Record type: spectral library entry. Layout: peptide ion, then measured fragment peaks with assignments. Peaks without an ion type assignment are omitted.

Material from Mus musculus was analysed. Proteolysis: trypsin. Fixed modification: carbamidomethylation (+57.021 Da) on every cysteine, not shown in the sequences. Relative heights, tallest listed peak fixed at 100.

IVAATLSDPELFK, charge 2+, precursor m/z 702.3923
(115.086, 2) <internal-AA-CO>;
(120.080, 2) <immonium F>;
(129.101, 3) <y1-H2O>;
(143.081, 4) <internal-AA>;
(143.118, 2) <internal-VA-CO>;
(147.113, 5) <y1>;
(171.113, 6) <internal-VA>;
(173.091, 2) <internal-AT>;
(185.165, 100) <a2>;
(187.144, 4) <internal-TL-CO>;
(213.159, 78) <b2>;
(215.140, 3) <internal-TL>;
(226.119, 8) <internal-AAT-H2O>;
(227.102, 4) <internal-PE>;
(242.151, 4) <internal-VAA>;
(244.129, 8) <internal-AAT>;
(284.197, 35) <b3>;
(294.180, 8) <y2>;
(327.241, 3) <a4>;
(340.186, 8) <internal-PEL>;
(342.129, 3) <internal-DPE>;
(343.198, 3) <internal-VAAT>;
(355.232, 5) <b4>;
(357.214, 4) <internal-AATL>;
(407.265, 6) <y3>;
(429.162, 3) <internal-SDPE>;
(438.272, 4) <b5-H2O>;
(456.283, 4) <b5>;
(487.258, 2) <internal-PELF>;
(516.279, 3) <y9-H2O 2+>;
(551.358, 2) <b6-H2O>;
(551.790, 2) <y10-H2O 2+>;
(587.306, 5) <y11-H2O 2+>;
(615.350, 2) <y5-H2O>;
(633.360, 62) <y5>;
(748.389, 7) <y6>;
(835.418, 40) <y7>;
(948.504, 22) <y8>;
(1049.547, 33) <y9>;
(1102.574, 3) <y10-H2O>;
(1120.584, 29) <y10>;
(1173.612, 9) <y11-H2O>;
(1191.622, 76) <y11>;
(1290.688, 7) <y12>
Probability: 0.99

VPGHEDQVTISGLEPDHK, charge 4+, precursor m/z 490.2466
(102.055, 28) <immonium E>;
(110.071, 21) <immonium H>;
(129.102, 23) <y1-H2O>;
(130.087, 8) <y1-NH3>;
(147.113, 8) <y1>;
(183.113, 13) <internal-VT-H2O>;
(187.103, 8) <b4-H2O 2+>;
(187.144, 36) <internal-TI-CO>;
(201.125, 10) <internal-VT>;
(215.139, 17) <internal-TI>;
(248.630, 17) <y4 2+>;
(284.172, 37) <y2>;
(304.148, 15) <y5-H2O 2+>;
(350.146, 16) <internal-PDH>;
(382.175, 17) <b7 2+>;
(421.187, 12) <internal-PGHE>;
(433.200, 20) <y8-NH3 2+>;
(441.720, 18) <y8 2+>;
(473.224, 14) <b9-H2O 2+>;
(478.243, 14) <y4-H2O>;
(482.234, 20) <b9 2+>;
(496.251, 100) <y4>;
(536.212, 13) <internal-PGHED>;
(548.796, 13) <y10 2+>;
(607.283, 29) <y5-H2O>;
(625.296, 30) <y5>;
(635.282, 10) <b6>;
(664.265, 31) <internal-PGHEDQ>;
(738.377, 15) <y6>;
(763.329, 41) <b7>;
(795.397, 36) <y7>;
(882.432, 86) <y8>;
(963.439, 19) <b9>;
(995.512, 24) <y9>;
(1096.554, 14) <y10>
Probability: 0.99